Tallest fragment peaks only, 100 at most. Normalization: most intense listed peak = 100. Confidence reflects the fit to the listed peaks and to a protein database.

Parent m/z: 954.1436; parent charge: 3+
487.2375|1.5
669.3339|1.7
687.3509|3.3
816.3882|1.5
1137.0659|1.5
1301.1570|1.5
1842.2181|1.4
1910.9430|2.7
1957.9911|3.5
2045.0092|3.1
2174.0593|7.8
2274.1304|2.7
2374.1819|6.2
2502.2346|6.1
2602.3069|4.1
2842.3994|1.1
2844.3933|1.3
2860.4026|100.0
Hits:
1. VC[+57.0215]VQTVESGAMTK[+86.0368]DLAGC[+57.0215]IHGLSNVK (very low)
Interpreted peaks:
  487.2375 b4
  669.3339 b6-H2O
  687.3509 b6
  816.3882 b7
  1137.0659 y21^2
  1301.1570 y24^2
  1957.9911 y18
  2045.0092 y19
  2174.0593 y20
  2374.1819 y22
  2502.2346 y23
  2860.4026 p

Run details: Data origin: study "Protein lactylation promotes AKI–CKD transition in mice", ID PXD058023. Taxonomy: Mus musculus. Sample conditions: material: kidney. The proteins underwent trypsin digestion. The mass spectrometer was timsTOF Pro. Multiply charged fragments may be listed at their singly charged m/z, since the data were charge-deconvoluted.